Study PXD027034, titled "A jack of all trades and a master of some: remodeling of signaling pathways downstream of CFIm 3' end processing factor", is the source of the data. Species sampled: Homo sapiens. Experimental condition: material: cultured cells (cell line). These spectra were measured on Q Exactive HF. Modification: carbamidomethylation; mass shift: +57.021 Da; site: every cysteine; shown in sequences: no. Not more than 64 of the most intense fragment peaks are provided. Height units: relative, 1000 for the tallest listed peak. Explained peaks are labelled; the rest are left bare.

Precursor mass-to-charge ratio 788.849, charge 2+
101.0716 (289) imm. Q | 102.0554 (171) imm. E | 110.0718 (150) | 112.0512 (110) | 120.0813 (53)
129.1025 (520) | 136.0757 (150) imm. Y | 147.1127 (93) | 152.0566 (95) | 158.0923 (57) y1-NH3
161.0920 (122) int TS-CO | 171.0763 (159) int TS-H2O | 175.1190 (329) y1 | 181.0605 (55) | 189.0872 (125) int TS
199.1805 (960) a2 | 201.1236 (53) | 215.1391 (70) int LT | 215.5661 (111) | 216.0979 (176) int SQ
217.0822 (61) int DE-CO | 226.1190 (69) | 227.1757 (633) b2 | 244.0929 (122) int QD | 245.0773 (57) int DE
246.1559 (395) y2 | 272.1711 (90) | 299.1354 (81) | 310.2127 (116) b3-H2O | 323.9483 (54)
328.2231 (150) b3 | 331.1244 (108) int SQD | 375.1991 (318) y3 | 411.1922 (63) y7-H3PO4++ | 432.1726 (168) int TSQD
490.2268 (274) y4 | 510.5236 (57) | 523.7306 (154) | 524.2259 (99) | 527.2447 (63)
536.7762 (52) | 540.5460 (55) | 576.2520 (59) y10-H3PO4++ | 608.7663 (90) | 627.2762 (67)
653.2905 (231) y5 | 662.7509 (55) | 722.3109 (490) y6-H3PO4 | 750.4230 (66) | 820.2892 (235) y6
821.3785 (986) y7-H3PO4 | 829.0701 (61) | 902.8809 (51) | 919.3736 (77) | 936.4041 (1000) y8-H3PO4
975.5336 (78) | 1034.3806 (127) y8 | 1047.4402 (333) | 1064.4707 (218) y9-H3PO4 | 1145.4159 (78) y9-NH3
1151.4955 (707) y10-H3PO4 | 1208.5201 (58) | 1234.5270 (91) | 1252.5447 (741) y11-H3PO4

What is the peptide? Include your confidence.
LLTSQDVS(ph)YDEAR (confidence 99%)

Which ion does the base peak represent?
The peak at m/z 936.4041 is y8-H3PO4: the last 8 residues (DVSYDEAR), charge 1+ after loss of phosphoric acid.

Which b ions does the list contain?
b2 and b3.

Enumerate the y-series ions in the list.
y1, y2, y3, y4, y5, y6 and y8.

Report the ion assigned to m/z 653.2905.
The signal at m/z 653.2905 is annotated y5: the last 5 residues (YDEAR), charge 1+.